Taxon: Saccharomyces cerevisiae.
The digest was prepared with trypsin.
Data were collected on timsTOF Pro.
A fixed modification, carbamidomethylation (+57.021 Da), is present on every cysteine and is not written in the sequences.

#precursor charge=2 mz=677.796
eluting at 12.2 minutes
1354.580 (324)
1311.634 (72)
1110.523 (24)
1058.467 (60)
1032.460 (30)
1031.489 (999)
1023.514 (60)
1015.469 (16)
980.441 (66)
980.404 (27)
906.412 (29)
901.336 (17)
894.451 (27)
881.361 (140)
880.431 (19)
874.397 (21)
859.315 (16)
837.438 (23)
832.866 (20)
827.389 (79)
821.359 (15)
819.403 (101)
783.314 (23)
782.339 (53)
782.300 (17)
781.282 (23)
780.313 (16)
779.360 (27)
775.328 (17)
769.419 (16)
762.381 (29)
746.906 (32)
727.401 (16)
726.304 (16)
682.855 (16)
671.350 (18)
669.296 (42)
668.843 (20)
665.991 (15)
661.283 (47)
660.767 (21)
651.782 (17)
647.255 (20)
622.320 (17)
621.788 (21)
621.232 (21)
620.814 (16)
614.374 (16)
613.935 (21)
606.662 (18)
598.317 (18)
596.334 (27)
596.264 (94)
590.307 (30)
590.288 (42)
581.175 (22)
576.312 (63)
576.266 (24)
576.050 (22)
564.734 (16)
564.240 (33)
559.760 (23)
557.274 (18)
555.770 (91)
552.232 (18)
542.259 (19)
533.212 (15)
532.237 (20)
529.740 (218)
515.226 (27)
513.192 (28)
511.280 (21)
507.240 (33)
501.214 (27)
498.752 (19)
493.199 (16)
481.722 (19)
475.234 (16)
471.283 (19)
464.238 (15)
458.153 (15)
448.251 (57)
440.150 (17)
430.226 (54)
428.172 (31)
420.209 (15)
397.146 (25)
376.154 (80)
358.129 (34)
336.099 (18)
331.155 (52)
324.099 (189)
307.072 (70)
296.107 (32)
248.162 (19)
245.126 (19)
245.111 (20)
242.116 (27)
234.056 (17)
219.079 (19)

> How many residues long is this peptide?
Peptide length = 11 residues.

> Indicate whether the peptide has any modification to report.
No modifications to list.

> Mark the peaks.
296.107	a2
324.099	b2
448.251	y4
507.240	y9-H2O^2+
576.312	y5
596.264	y10^2+
669.296	p-NH3^2+
762.381	y6
819.403	y7
1031.489	y9
1354.580	p

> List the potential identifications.
YCPDGWQSSVR
Estimated confidence: secure

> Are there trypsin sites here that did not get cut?
There are none.